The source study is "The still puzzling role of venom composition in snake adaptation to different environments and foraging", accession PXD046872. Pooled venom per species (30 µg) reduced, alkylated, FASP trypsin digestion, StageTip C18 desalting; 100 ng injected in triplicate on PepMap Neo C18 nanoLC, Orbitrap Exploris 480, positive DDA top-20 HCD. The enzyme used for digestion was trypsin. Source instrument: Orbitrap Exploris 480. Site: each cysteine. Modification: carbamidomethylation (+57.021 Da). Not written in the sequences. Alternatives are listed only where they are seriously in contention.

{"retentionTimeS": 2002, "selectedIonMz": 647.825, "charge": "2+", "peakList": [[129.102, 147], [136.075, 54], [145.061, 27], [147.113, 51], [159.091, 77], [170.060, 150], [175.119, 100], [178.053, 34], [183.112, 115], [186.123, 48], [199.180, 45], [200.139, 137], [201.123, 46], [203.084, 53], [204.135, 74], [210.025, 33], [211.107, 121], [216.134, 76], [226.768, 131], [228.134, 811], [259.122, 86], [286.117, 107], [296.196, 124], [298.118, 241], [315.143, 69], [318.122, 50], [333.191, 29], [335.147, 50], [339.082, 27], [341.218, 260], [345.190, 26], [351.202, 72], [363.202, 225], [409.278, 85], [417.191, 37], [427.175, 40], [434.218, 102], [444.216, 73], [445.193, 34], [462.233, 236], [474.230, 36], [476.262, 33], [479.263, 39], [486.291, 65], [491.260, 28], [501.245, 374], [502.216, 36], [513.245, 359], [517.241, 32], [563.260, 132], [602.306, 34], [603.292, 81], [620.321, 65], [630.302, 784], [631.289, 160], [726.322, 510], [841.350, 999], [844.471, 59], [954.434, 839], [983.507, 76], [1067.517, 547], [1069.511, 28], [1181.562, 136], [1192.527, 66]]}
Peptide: INLLDYEVCR, secure, 99%
Mods: only the fixed ones | Formula: C56H91N15O18S | Explained intensity: 50% | Measured neutral mass: 1293.635 Da | Residues the ladder does not order: none
Matched peaks:
175.119: y1
335.147: y2
434.218: y3
563.260: y4
726.322: y5
841.350: y6
954.434: y7
1067.517: y8
1181.562: y9
228.134: b2
341.218: b3
318.122: y2-NH3
417.191: y3-NH3
211.107: b2-NH3
200.139: a2
136.075: immonium Y